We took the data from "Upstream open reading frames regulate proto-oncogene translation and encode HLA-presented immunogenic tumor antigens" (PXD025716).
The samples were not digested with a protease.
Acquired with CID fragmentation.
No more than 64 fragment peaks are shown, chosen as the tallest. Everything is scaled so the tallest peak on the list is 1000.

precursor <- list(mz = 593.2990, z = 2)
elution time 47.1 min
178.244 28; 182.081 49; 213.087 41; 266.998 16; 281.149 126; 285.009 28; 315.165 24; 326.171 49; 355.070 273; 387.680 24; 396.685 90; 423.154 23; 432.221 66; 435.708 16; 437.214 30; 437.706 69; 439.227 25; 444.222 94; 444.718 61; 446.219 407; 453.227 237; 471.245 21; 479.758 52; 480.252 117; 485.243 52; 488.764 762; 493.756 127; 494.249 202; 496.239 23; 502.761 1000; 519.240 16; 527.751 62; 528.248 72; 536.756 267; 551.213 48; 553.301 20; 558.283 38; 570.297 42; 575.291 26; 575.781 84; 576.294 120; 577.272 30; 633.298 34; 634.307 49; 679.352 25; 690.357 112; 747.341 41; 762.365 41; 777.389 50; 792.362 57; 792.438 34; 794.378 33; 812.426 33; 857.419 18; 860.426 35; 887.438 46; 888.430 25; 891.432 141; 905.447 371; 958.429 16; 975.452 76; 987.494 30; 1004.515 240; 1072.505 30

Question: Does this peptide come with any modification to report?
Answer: No modifications to list.

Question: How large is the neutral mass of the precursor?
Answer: It comes to 1184.583 Da, via (m/z − 1.00728) × 2.

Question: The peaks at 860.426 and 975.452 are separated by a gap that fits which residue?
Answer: Between the peaks lies a gap of 115.026, matching aspartate (D), for which the residue mass is 115.027.

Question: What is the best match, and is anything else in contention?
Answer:
* LPDLNHSQVY (99%)

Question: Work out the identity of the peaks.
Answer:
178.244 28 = ?; 182.081 49 = y1; 213.087 41 = internal-PD; 266.998 16 = ?; 281.149 126 = y2; 285.009 28 = ?; 315.165 24 = internal-SQV; 326.171 49 = b3; 355.070 273 = ?; 387.680 24 = ?; 396.685 90 = ?; 423.154 23 = ?; 432.221 66 = ?; 435.708 16 = ?; 437.214 30 = ?; 437.706 69 = ?; 439.227 25 = ?; 444.222 94 = b8-H2O^2; 444.718 61 = b8-NH3^2; 446.219 407 = ?; 453.227 237 = b8^2; 471.245 21 = ?; 479.758 52 = ?; 480.252 117 = ?; 485.243 52 = ?; 488.764 762 = ?; 493.756 127 = b9-H2O^2; 494.249 202 = b9-NH3^2; 496.239 23 = y4; 502.761 1000 = b9^2; 519.240 16 = ?; 527.751 62 = y9-H2O^2; 528.248 72 = y9-NH3^2; 536.756 267 = y9^2; 551.213 48 = ?; 553.301 20 = b5; 558.283 38 = ?; 570.297 42 = ?; 575.291 26 = ?; 575.781 84 = ?; 576.294 120 = ?; 577.272 30 = internal-PDLNH; 633.298 34 = y5; 634.307 49 = ?; 679.352 25 = ?; 690.357 112 = b6; 747.341 41 = y6; 762.365 41 = ?; 777.389 50 = b7; 792.362 57 = ?; 792.438 34 = ?; 794.378 33 = ?; 812.426 33 = ?; 857.419 18 = ?; 860.426 35 = y7; 887.438 46 = b8-H2O; 888.430 25 = ?; 891.432 141 = ?; 905.447 371 = b8; 958.429 16 = y8-NH3; 975.452 76 = y8; 987.494 30 = b9-NH3; 1004.515 240 = b9; 1072.505 30 = y9

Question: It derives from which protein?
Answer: Regulator of nonsense transcripts 1 (UPF1, Q92900), residues 479 to 488.